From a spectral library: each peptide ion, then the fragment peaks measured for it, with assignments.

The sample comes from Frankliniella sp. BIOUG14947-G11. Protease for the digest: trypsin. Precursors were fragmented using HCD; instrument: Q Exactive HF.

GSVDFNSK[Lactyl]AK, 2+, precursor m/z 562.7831
-----
980.503  14 y8
881.434  100 y7
766.407  55 y6
619.342  25 y5
553.210  5
509.705  10
505.297  17 y4
418.267  9 y3
375.194  5 y6-17(2+)
359.155  8 b4
310.174  6 y5(2+)
301.008  21
235.934  4
226.118  23 b3-18
218.150  7 y2
216.948  4
215.103  11 int. VD
204.135  5
198.236  4
198.123  6
187.108  11 int. SV
184.966  5
175.119  6
168.554  4
167.055  6
156.102  23
154.423  5
149.045  5
147.113  8 y1
145.060  10 b2
140.143  8
136.076  11
130.086  13 y1-17
129.102  13 y1-18
120.081  6 F immonium
117.066  10 a2
112.695  5
110.071  8
-----
Probability: 0.90

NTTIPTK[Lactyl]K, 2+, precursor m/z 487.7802
-----
991.583  5
759.461  23 y6
672.365  33
666.143  4
658.415  24 y5
545.376  6
545.328  100 y4
527.318  8 y4-18
478.774  5 prec-18(2+)
458.261  6
456.267  6
448.275  5 y3
412.217  4 b4-18
381.213  8
371.227  5 y6-18(2+)
347.229  14 y2
336.687  7
302.171  8 int. TK[Lactyl]
301.008  7
300.991  6
299.134  25 b3-18
289.205  4
282.109  9
281.124  11
274.177  4 int. TK[Lactyl]-28
273.167  8 y4(2+)
216.098  25 b2
213.101  7
203.103  5 int. TT
188.103  22 a2
173.128  5
171.077  13
156.101  34
149.165  3
147.113  7 y1
143.082  11
140.144  7
129.102  10 y1-18
111.765  4
-----
Probability: 0.90